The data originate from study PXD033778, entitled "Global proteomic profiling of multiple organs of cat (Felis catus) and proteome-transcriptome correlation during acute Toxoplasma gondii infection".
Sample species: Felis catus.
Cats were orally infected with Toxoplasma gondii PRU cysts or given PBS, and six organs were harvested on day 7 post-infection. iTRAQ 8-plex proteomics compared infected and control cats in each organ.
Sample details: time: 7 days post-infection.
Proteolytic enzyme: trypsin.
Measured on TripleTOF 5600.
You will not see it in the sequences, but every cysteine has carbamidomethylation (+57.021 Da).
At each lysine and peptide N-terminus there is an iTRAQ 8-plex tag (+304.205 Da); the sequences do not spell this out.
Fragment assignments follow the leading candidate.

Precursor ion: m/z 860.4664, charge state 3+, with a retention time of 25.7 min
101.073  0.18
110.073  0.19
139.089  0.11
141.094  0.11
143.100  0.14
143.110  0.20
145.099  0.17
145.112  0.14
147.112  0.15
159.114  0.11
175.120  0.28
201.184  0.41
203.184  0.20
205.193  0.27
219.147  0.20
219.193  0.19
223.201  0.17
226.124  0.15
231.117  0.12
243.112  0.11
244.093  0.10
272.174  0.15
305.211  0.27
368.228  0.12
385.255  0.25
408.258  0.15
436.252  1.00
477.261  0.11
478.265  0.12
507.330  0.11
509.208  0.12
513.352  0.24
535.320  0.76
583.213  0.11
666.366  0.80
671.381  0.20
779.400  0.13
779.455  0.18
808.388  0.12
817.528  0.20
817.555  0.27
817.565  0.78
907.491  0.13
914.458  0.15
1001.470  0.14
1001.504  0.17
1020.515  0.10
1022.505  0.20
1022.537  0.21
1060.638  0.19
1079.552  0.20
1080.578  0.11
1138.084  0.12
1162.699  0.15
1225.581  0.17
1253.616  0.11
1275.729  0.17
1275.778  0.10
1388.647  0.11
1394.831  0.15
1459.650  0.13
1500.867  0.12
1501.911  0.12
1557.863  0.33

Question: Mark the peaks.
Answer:
175.120: y1
231.117: int. VM
244.093: int. QD
305.211: tag ion
368.228: y3-17
385.255: y3
408.258: a1
436.252: b1
507.330: a2
535.320: b2
666.366: b3
779.455: b4
817.555: y4
907.491: b5
1022.537: b6
1060.638: y7
1079.552: b7
1138.084: b16-17^2+
1275.729: y9
1557.863: y12

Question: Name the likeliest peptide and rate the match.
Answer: MVMIQDGPQNTGADKPLR
Conf.: 99%
Not ruled out: none

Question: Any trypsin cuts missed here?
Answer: The peptide contains none.

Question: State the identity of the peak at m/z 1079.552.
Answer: The identity of the m/z 1079.552 peak is b7: the first 7 residues (MVMIQDG), charge 1+.

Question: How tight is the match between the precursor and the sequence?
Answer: The calculated m/z comes out at 860.4680, for an error of -1.8 ppm.

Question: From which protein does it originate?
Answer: K Homology domain-containing protein (FUBP1, A0ABI7XHV3), residues 219 to 236.